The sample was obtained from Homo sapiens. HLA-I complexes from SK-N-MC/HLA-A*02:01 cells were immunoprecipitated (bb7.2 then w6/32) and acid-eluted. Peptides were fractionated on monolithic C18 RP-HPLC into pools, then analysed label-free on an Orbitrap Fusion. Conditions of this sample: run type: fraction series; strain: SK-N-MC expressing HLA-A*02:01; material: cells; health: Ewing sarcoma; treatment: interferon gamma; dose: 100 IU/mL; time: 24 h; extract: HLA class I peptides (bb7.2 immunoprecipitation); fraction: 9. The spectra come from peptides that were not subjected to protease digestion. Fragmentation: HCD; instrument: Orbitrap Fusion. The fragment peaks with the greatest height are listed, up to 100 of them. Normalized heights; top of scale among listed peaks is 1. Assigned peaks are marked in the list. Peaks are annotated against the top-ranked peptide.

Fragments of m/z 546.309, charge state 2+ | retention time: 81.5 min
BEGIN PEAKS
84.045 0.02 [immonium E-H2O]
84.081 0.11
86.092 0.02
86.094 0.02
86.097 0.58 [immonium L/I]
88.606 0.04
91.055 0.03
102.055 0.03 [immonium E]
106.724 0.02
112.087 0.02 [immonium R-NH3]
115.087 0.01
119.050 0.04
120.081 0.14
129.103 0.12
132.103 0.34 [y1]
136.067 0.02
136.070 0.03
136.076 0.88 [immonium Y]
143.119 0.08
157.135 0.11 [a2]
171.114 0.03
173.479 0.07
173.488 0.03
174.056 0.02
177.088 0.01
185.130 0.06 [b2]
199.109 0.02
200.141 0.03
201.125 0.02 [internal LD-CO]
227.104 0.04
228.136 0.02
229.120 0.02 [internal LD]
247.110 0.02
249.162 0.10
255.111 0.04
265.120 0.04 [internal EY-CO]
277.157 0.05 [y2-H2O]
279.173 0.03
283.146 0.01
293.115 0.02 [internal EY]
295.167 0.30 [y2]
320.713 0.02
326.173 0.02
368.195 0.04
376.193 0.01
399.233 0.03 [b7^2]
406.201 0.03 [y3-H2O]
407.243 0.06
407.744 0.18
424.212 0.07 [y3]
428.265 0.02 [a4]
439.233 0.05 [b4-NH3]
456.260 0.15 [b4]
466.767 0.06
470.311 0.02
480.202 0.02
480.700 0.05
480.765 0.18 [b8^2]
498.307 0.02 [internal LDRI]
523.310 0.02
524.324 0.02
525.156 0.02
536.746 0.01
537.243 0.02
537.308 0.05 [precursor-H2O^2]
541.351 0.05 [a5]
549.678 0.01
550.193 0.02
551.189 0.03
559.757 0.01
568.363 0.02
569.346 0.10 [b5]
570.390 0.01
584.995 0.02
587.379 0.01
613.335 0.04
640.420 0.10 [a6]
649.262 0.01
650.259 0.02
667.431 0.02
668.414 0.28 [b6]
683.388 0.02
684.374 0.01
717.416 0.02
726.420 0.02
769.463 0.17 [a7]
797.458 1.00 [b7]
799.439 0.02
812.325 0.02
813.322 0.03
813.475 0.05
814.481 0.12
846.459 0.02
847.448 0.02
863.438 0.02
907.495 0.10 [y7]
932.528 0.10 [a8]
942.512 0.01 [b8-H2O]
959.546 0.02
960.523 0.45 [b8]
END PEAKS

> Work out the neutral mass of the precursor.
1090.603 Da, which is the difference m/z − 1.00728 multiplied by 2.

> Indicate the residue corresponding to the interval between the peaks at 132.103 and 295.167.
Gap: 163.064 | Match: tyrosine (Y) | Residue mass: 163.063

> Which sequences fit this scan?
ALDRIVEYL
Confidence: 0.99

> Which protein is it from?
Endoplasmic reticulum junction formation protein lunapark (LNPK, Q9C0E8), residues 255 to 263.